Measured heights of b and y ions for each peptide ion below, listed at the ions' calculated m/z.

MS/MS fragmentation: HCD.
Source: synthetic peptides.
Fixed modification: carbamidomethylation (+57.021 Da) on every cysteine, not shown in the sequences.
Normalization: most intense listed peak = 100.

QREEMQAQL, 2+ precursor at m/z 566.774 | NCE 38
ion 132.102: 38.0 y1,
ion 260.160: 11.0 y2,
ion 272.130: 7.0 b4^2,
ion 285.167: 10.0 b2,
ion 337.650: 11.0 b5^2,
ion 401.679: 15.0 b6^2,
ion 414.210: 7.0 b3,
ion 437.198: 5.0 b7^2,
ion 543.252: 93.0 b4,
ion 674.293: 100.0 b5,
ion 802.351: 96.0 b6,
ion 873.388: 58.0 b7,
ion 1001.447: 16.0 b8

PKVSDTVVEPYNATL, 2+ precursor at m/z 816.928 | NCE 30
ion 132.102: 10.0 y1,
ion 226.155: 26.0 b2,
ion 233.150: 48.0 y2,
ion 304.187: 4.0 y3,
ion 325.223: 15.0 b3,
ion 412.255: 3.0 b4,
ion 478.258: 5.0 b9^2,
ion 526.785: 14.0 b10^2,
ion 527.282: 16.0 b5,
ion 608.316: 3.0 b11^2,
ion 628.330: 24.0 b6,
ion 665.338: 14.0 b12^2,
ion 678.346: 43.0 y6,
ion 700.856: 19.0 b13^2,
ion 727.398: 48.0 b7,
ion 751.380: 6.0 b14^2,
ion 807.388: 11.0 y7,
ion 826.467: 59.0 b8,
ion 955.509: 100.0 b9,
ion 1052.562: 3.0 b10,
ion 1215.626: 18.0 b11,
ion 1329.668: 9.0 b12,
ion 1400.706: 12.0 b13

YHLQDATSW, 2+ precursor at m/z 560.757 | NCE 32
ion 205.097: 100.0 y1,
ion 292.129: 81.0 y2,
ion 301.130: 51.0 b2,
ion 329.153: 2.0 b5^2,
ion 414.214: 43.0 b3,
ion 542.272: 17.0 b4,
ion 657.299: 28.0 b5,
ion 728.336: 32.0 b6,
ion 829.384: 15.0 b7,
ion 916.416: 13.0 b8

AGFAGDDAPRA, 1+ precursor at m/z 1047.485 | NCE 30
ion 276.134: 5.0 b3,
ion 343.209: 24.0 y3,
ion 347.171: 6.0 b4,
ion 414.246: 100.0 y4,
ion 529.273: 55.0 y5,
ion 644.300: 6.0 y6,
ion 705.284: 6.0 b8,
ion 958.438: 10.0 b10,
ion 976.448: 34.0 y10

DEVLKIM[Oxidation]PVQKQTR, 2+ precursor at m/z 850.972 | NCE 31
ion 175.119: 10.0 y1,
ion 245.077: 52.0 b2,
ion 344.145: 97.0 b3,
ion 404.225: 6.0 y3,
ion 428.754: 3.0 y7^2,
ion 457.229: 28.0 b4,
ion 502.271: 4.0 y8^2,
ion 532.320: 7.0 y4,
ion 558.813: 5.0 y9^2,
ion 585.324: 7.0 b5,
ion 622.861: 38.0 y10^2,
ion 660.379: 7.0 y5,
ion 679.403: 26.0 y11^2,
ion 698.408: 37.0 b6,
ion 728.937: 11.0 y12^2,
ion 759.447: 5.0 y6,
ion 793.458: 9.0 y13^2,
ion 845.444: 17.0 b7,
ion 856.500: 100.0 y7,
ion 1003.535: 47.0 y8,
ion 1116.619: 40.0 y9,
ion 1244.714: 21.0 y10,
ion 1357.798: 5.0 y11